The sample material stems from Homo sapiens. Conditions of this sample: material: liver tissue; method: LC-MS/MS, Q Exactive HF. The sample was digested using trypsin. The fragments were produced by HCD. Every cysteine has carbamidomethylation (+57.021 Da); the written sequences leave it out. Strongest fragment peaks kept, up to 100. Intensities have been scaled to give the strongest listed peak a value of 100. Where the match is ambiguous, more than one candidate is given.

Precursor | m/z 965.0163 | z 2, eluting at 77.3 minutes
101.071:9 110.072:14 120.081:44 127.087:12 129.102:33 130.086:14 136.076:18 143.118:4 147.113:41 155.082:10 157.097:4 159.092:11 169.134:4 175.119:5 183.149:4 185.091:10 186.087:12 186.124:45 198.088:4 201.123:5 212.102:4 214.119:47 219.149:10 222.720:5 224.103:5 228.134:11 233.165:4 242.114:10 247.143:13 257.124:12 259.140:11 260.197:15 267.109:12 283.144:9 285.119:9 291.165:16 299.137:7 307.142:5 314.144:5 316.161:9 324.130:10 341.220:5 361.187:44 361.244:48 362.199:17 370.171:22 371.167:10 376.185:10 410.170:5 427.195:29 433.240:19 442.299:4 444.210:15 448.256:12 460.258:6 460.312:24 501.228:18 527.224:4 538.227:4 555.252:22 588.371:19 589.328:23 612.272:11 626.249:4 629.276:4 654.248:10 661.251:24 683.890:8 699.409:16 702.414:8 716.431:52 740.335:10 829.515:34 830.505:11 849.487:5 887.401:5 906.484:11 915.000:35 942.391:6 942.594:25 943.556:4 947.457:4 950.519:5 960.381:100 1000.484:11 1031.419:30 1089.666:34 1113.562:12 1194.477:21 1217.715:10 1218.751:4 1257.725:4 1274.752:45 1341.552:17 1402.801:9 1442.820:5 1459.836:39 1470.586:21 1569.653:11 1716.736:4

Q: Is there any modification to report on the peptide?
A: Yes, as follows: carbamylation on the N-terminus.

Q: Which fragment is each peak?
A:
- immonium Q, 101.071
- immonium F, 120.081
- y1-H2O, 129.102
- y1-NH3, 130.086
- y1, 147.113
- b2, 198.088
- int. PSG-H2O, 224.103
- int. PSG, 242.114
- a3, 257.124
- y2, 260.197
- b3-H2O, 267.109
- b3, 285.119
- int. QGQ, 314.144
- b4-H2O, 324.130
- y3, 361.244
- int. PSGQ, 370.171
- int. GQGQ, 371.167
- int. PSGQG, 427.195
- y4-H2O, 442.299
- y4, 460.312
- b6, 527.224
- int. PSGQGQ, 555.252
- y5, 588.371
- y6-NH3, 699.409
- y6, 716.431
- y7, 829.515
- y17-NH3²⁺, 906.484
- y17²⁺, 915.000
- y8, 942.594
- y9, 1089.666
- y10, 1217.715
- y11-NH3, 1257.725
- y11, 1274.752
- y12, 1402.801
- y13, 1459.836

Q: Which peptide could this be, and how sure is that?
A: {"[Carbamyl]-GPSGQGQGQFLIQQVTLK": "99%"}